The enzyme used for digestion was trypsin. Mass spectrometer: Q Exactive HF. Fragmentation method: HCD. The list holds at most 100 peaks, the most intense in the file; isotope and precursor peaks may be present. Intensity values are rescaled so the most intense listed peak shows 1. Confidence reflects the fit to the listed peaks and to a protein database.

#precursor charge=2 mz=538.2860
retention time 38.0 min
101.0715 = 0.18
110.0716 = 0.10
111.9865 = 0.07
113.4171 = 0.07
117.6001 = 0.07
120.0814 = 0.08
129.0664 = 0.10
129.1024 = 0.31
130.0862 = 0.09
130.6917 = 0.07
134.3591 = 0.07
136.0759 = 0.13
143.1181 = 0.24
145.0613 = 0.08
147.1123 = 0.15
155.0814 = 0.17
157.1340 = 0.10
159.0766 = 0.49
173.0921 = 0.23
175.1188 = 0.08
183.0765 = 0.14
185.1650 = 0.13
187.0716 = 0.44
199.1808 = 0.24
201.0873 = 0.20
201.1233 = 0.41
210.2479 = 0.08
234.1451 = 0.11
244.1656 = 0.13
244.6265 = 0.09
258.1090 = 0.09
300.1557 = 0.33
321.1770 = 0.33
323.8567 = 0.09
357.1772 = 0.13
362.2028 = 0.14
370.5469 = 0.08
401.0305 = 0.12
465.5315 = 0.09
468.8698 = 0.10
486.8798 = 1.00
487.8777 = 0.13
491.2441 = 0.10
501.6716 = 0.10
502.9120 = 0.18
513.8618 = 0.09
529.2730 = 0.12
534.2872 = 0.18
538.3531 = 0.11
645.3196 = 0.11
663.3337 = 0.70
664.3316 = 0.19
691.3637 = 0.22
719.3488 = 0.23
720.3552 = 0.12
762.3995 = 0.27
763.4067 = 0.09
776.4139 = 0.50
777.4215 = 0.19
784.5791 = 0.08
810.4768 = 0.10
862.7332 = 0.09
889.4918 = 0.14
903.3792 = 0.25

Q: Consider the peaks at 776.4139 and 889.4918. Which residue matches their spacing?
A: The observed gap, 113.0779, agrees with the residue mass of leucine or isoleucine (L/I), 113.0841.

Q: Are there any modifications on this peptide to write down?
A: No, nothing to report.

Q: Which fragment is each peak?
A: 129.1024 y(1)-H2O, 130.0862 y(1)-NH3, 147.1123 y(1), 159.0766 a(2), 187.0716 b(2), 234.1451 y(2), 300.1557 b(3), 321.1770 y(3), 357.1772 internal IEN, 534.2872 y(5), 645.3196 y(6)-H2O, 663.3337 y(6), 664.3316 y(6) isotope, 776.4139 y(7), 777.4215 y(7) isotope, 889.4918 y(8)

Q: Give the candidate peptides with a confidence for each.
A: DALIENVSSK
Confidence: 0.99